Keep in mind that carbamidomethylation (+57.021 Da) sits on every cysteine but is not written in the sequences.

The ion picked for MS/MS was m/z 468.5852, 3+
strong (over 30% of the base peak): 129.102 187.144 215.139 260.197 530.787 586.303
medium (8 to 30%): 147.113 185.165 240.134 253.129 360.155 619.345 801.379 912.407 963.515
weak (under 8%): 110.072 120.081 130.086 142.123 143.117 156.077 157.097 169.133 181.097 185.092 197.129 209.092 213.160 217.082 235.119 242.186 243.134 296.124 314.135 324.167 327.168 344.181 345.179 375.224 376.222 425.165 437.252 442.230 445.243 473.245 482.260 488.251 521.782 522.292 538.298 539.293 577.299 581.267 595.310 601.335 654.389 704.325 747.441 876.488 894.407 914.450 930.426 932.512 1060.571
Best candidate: TLEPSEKPFDLK (prob. 99%)
Calculated monoisotopic mass: 1402.7344 Da | Precursor mass error: -0.4 ppm | Explained intensity: 75% | Taxon: Homo sapiens | Observed mass: 1402.734 Da | Order not fixed by the main ion series: T1-L2
Fragment assignments: 147.113 (y1), 260.197 (y2), 375.224 (y3), 522.292 (y4), 619.345 (y5), 747.441 (y6), 876.488 (y7), 963.515 (y8), 482.260 (y8 2+), 1060.571 (y9), 530.787 (y9 2+), 595.310 (y10 2+), 215.139 (b2), 344.181 (b3), 129.102 (y1-H2O), 130.086 (y1-NH3), 242.186 (y2-H2O), 601.335 (y5-H2O), 521.782 (y9-H2O 2+), 586.303 (y10-H2O 2+), 197.129 (b2-H2O), 187.144 (a2), 157.097 (internal PS-CO), 185.092 (internal PS), 217.082 (internal SE), 243.134 (internal LE), 296.124 (internal EPS-H2O), 314.135 (internal EPS), 327.168 (internal SEK-H2O), 345.179 (internal SEK), 360.155 (internal PFD), 442.230 (internal PSEK), 488.251 (internal KPFD), 120.081 (Imm-F)

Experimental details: The origin of the sample is Homo sapiens. Precursors were fragmented using HCD.